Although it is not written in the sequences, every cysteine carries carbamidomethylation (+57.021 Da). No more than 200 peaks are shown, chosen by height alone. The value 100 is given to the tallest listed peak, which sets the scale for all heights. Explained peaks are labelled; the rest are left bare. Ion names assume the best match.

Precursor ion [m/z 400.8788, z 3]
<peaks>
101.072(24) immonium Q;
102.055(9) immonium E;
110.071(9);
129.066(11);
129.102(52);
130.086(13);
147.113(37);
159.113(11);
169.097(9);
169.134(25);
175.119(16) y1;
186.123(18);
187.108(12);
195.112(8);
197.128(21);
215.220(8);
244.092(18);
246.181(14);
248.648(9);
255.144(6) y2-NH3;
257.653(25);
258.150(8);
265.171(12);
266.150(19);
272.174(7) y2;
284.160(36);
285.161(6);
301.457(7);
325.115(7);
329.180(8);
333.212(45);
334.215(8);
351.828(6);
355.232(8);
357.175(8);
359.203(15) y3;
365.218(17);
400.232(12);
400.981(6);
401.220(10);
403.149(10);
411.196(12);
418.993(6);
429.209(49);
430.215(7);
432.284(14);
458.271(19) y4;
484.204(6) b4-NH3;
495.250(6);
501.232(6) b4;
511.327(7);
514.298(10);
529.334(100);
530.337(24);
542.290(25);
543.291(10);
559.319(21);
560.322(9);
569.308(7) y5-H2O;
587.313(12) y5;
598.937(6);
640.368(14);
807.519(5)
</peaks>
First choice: KEDQIEVSPR, probability 0.90
Formula: C50H85N15O19
Mass error: -0.0 ppm
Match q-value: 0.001
Precursor neutral mass: 1199.615 Da

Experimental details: The sample analysed here came from Sus scrofa domesticus. Enzyme: trypsin. Data were collected with HCD fragmentation on Q Exactive HF.